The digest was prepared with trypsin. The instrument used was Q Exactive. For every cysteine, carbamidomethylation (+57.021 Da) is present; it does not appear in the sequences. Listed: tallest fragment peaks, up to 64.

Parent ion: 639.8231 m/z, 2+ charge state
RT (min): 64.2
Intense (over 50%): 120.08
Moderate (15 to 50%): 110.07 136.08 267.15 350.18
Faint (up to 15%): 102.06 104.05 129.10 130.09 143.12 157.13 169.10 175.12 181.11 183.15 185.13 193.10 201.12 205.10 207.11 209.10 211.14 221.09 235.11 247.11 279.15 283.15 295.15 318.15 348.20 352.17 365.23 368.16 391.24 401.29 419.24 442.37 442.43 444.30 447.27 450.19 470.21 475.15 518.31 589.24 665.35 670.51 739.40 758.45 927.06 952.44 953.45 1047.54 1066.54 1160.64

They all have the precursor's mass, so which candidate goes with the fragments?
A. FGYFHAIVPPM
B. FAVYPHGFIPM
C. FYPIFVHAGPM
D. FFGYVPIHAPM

D - FFGYVPIHAPM.

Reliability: 0.90
Fragment assignments:
M immonium: 104.05
H immonium: 110.07
F immonium: 120.08
Y immonium: 136.08
int. AP: 169.10
int. HA-CO: 181.11
int. PI-CO: 183.15
int. GY-CO: 193.10
int. FG: 205.10
int. HA: 209.10
int. PI: 211.14
int. GY: 221.09
y2: 247.11
a2: 267.15
b2: 295.15
y3: 318.15
int. PIH: 348.20
b3: 352.17
int. FGY: 368.16
int. PIHA: 419.24
int. VPIH: 447.27
y6: 665.35